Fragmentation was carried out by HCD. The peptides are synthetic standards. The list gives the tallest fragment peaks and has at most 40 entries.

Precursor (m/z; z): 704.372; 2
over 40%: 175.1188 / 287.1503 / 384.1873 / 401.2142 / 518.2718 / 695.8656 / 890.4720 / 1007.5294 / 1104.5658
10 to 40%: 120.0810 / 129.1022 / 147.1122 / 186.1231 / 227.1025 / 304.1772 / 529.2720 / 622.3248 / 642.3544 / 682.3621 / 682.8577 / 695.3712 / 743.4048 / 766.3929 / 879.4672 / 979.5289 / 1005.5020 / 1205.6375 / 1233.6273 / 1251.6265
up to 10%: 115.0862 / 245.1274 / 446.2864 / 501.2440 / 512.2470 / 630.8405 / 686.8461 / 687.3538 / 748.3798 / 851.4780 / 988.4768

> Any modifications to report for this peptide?
No, none.

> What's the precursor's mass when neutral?
Computed: 1406.729 Da. Method: (m/z − 1.00728) × 2.

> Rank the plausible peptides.
FRVDFTLQPER
Probability: 99%
Alternative assignments: none close

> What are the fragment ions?
y1 +R = 175.1188 | y3 +PE = 401.2142 | y4 +Q = 529.2720 | y5 +L = 642.3544 | y6 +T = 743.4048 | y7 +F = 890.4720 | y8 +D = 1005.5020 | y10(2+) +RV = 630.8405 | b2 +FR = 304.1772 | b4 +VD = 518.2718 | b6 +FT = 766.3929 | b7 +L = 879.4672 | b8 +Q = 1007.5294 | b10 +PE = 1233.6273 | y3-NH3 = 384.1873 | y4-NH3 = 512.2470 | y8-NH3 = 988.4768 | y10-NH3(2+) = 622.3248 | b2-NH3 = 287.1503 | b4-NH3 = 501.2440 | b6-H2O = 748.3798 | a7 = 851.4780 | a8 = 979.5289 | a10 = 1205.6375 | precursor-H2O(2+) = 695.3712 | precursor-NH3(2+) = 695.8656 | int. PE = 227.1025 | imm. F = 120.0810

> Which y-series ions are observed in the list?
y1, y3, y4, y5, y6, y7, y8 and y10.

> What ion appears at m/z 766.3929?
The identity of the m/z 766.3929 peak is b6: the first 6 residues (FRVDFT), charge 1+.

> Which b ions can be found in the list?
b2, b4, b6, b7, b8 and b10.